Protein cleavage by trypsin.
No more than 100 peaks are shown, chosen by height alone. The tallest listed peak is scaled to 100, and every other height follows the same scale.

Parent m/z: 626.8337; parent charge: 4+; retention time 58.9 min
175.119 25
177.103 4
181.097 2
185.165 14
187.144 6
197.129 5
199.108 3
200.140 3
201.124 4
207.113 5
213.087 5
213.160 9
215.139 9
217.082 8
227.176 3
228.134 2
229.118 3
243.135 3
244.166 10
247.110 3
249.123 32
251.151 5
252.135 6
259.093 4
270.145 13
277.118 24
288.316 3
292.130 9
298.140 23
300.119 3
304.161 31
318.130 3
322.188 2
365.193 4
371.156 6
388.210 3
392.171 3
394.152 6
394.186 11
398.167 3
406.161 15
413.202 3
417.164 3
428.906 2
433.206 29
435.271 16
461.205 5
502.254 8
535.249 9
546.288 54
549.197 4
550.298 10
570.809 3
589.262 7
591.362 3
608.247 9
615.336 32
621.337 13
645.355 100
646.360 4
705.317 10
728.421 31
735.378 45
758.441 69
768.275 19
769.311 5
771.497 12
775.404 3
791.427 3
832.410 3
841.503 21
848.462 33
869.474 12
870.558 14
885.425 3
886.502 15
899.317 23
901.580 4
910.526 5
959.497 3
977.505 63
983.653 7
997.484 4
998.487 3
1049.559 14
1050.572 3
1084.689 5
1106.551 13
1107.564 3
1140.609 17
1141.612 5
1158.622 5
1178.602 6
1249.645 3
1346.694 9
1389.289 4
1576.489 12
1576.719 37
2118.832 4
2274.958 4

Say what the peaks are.
645.355 is y5 | 758.441 is y6 | 546.288 is y4 | 615.336 is b5 | 728.421 is b6 | 304.161 is y2 | 433.206 is y3 | 175.119 is y1 | 298.140 is internal PAE | 841.503 is b7 | 1140.609 is b10-H2O | 886.502 is y7 | 1049.559 is y8 | 185.165 is internal IV-CO | 270.145 is internal TPA | 869.474 is y7-NH3 | 292.130 is internal YQ | 215.139 is internal IE-CO | 1346.694 is y11 | 213.160 is internal IV | 502.254 is b4 | 217.082 is internal SE | 589.262 is internal PAEYQ | 1178.602 is y9 | 252.135 is internal TPA-H2O | 251.151 is b2 | 1141.612 is b10-H2O isotope | 910.526 is b8-H2O | 1158.622 is b10 | 461.205 is internal PAEY | 201.124 is internal LS | 365.193 is internal HNI | 646.360 is y5 isotope | 259.093 is internal EE | 318.130 is internal SET | 300.119 is internal SET-H2O | 199.108 is internal TP | 200.140 is internal NI-CO | 1249.645 is y10 | 832.410 is y14^2+ | 243.135 is internal IE | 227.176 is internal IL | 388.210 is b3 | 570.809 is b10-H2O^2+ | 228.134 is internal NI | 181.097 is internal TP-H2O

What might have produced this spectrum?
* IHHNILLSETPAEYQIVIEER | secure
Likely also present: FEELNADLFR [z=2] - 277.118 is b2 | 322.188 is y2 | 406.161 is b3 | 435.271 is y3 | 550.298 is y4 | 621.337 is y5 | 735.378 is y6 | 848.462 is y7 | 977.505 is y8 | 1106.551 is y9